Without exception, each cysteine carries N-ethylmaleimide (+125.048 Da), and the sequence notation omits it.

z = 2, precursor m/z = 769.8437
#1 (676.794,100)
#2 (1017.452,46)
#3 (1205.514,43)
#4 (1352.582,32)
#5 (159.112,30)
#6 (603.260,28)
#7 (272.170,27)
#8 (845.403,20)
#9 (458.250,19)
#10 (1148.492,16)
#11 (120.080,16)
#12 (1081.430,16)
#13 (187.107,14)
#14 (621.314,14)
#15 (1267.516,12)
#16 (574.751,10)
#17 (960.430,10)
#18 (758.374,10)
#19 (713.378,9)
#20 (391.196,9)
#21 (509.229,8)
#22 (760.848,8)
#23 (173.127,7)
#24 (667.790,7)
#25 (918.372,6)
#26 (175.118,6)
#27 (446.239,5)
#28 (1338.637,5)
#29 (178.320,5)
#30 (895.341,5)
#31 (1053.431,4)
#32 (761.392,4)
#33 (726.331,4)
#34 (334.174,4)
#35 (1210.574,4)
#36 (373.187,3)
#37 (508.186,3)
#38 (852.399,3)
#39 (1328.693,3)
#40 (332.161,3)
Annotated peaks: immonium F (120.080), a_2 (159.112), y_1 (175.118), b_2 (187.107), y_2 (272.170), b_3 (334.174), b_4-H2O (373.187), b_4 (391.196), y_3 (458.250), y_8++ (509.229), y_9++ (574.751), y_10++ (603.260), y_4 (621.314), y_11-H2O++ (667.790), y_11++ (676.794), y_12++ (726.331), y_5 (758.374), y_6 (845.403), b_9 (918.372), y_7 (960.430), y_8 (1017.452), b_10 (1081.430), y_9 (1148.492), y_10 (1205.514), b_11 (1267.516), y_11 (1352.582)
Interpretation: SVFGMGDSHYWPR [0.99]
Monoisotopic mass: 1537.6772 Da; Explained intensity: 88%; Backbone bonds with an ion: 12 of 12; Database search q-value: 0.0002; Observed mass: 1537.673 Da; Residues whose order the peaks leave open: none

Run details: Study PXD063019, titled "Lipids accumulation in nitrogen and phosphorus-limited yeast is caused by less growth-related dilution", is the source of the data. Species in the dataset: Yarrowia lipolytica and Rhodotorula toruloides. Sample details: strain: IFO0880; material: cells; method: label-free data-dependent acquisition, Orbitrap Fusion Lumos. Proteins were digested with trypsin. Fragmentation by HCD.